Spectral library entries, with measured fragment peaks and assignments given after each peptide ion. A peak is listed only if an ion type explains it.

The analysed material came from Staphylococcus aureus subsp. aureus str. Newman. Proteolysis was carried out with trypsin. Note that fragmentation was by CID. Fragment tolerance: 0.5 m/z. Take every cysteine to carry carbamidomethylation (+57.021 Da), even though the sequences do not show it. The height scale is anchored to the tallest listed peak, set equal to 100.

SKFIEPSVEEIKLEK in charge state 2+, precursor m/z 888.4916
345.21	3	b3-H2O
363.28	4	b3
389.20	5	y3
458.27	3	b4-H2O
476.33	6	b4
586.47	3	y10++
587.37	4	b5-H2O
588.43	6	b5-NH3
605.43	16	b5
759.45	4	y6
771.62	4	b7-H2O
780.86	15	y13++
815.49	10	b14++
870.47	25	b8-H2O
871.43	4	b8-H2O M+1
1017.75	3	b9
1074.72	6	y9
1153.70	6	y10-H2O
1171.68	100	y10
1172.81	6	y10 M+1
1259.82	5	b11
1282.82	4	y11-H2O
1300.72	26	y11
1301.85	4	y11 M+1
1387.79	6	b12
1413.91	10	y12
1415.04	3	y12 M+1
1560.95	9	y13
Est. probability: 99%

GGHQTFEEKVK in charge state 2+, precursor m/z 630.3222
234.08	11	b3-H2O
246.07	22	y2
252.01	10	b3
374.31	9	y3
380.15	14	b4
481.27	9	b5
503.36	19	y4
504.45	5	y4 M+1
557.22	35	b10++
573.28	85	y9++
601.94	11	y10++
610.36	6	b6-H2O
615.40	6	y5-NH3
621.46	100	parent-H2O++
739.41	5	b7-H2O
757.35	18	b7
779.49	26	y6
780.61	4	y6 M+1
880.51	60	y7
881.55	8	y7 M+1
886.42	17	b8
887.61	6	b8 M+1
990.52	9	y8-H2O
991.58	14	y8-NH3
1008.57	38	y8
1009.50	7	y8 M+1
1014.48	19	b9
1095.57	11	b10-H2O
1113.62	16	b10
Est. probability: 99%

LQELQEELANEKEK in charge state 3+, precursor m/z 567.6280
242.14	5	b2
609.40	3	y10++
666.03	13	y11++
718.47	2	y6
721.54	12	y12-H2O++
730.55	100	y12++
794.61	16	y13++
831.55	2	y7
870.51	1	b7
Est. probability: 99%